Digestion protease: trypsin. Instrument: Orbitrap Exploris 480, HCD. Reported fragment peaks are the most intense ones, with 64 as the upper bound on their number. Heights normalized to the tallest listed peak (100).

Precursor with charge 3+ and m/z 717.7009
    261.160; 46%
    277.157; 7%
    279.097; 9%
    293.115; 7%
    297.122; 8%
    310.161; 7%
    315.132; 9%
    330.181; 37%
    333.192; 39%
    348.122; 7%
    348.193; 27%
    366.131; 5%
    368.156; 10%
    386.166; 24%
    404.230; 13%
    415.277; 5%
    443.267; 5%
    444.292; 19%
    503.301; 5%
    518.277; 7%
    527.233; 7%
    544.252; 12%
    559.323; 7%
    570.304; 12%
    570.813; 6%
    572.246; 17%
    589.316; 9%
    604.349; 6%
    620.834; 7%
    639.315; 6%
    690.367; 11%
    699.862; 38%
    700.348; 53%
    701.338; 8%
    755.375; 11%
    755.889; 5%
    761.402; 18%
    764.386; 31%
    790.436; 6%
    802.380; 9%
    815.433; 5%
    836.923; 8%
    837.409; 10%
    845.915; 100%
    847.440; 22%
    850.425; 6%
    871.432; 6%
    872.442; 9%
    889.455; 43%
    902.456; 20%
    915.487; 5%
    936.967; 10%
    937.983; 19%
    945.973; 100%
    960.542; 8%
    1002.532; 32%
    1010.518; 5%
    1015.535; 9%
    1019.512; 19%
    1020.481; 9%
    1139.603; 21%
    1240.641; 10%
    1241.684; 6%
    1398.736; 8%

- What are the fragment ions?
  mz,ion
261.160,b2
277.157,internal IY
293.115,internal YE
330.181,b3-H2O
348.193,b3
443.267,b4-H2O
444.292,y4
559.323,y5
570.304,y10++
620.834,y11++
690.367,y6
699.862,y13++
755.375,y14-H2O++
761.402,y7
764.386,y14++
836.923,y15-H2O++
837.409,y15-NH3++
845.915,y15++
871.432,y8-H2O
872.442,y8-NH3
889.455,y8
902.456,y16++
936.967,y17-H2O++
945.973,y17++
1002.532,y9
1010.518,y18-H2O++
1019.512,y18++
1139.603,y10
1240.641,y11
1398.736,y13

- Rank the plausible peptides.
  IFSIYEGTTHIQAMDLVGR (99%)
Another precursor seems to contribute: YDSAPATDGSGTALGWTVAWK [z=3] - b2 279.097, y2 333.192, b3 366.131, y3 404.230, y4 503.301, y5 604.349